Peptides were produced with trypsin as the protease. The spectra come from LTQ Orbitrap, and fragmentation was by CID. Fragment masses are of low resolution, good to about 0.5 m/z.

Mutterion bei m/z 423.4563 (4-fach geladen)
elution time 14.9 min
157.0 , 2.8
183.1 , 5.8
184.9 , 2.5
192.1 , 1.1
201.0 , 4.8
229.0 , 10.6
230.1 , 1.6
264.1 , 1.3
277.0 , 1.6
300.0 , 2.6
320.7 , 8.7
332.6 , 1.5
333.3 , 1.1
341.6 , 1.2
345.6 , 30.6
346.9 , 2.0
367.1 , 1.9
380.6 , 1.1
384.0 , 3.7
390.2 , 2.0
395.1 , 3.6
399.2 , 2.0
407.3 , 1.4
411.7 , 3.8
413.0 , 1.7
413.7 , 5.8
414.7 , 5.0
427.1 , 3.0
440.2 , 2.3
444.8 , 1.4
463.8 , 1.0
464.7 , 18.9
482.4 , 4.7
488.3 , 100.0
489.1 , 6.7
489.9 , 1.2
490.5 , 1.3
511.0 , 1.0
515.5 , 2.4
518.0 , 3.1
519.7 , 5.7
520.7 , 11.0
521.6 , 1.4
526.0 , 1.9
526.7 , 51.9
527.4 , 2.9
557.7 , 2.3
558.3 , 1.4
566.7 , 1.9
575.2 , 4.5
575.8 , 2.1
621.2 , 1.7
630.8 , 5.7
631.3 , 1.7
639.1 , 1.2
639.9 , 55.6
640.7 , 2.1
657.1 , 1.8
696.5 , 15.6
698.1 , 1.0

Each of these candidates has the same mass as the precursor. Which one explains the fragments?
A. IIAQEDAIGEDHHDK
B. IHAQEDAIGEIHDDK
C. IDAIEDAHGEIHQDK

(C)

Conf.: 99%
Peak labels: y4 (527.4), y5^2 (320.7), y7^2 (413.7), y9^3 (345.6), y11^2 (639.9), y12^2 (696.5), y12^3 (464.7), y13^3 (488.3), b2 (229.0), y14-H2O^3 (520.7), b10^2 or y14^3 (526.7)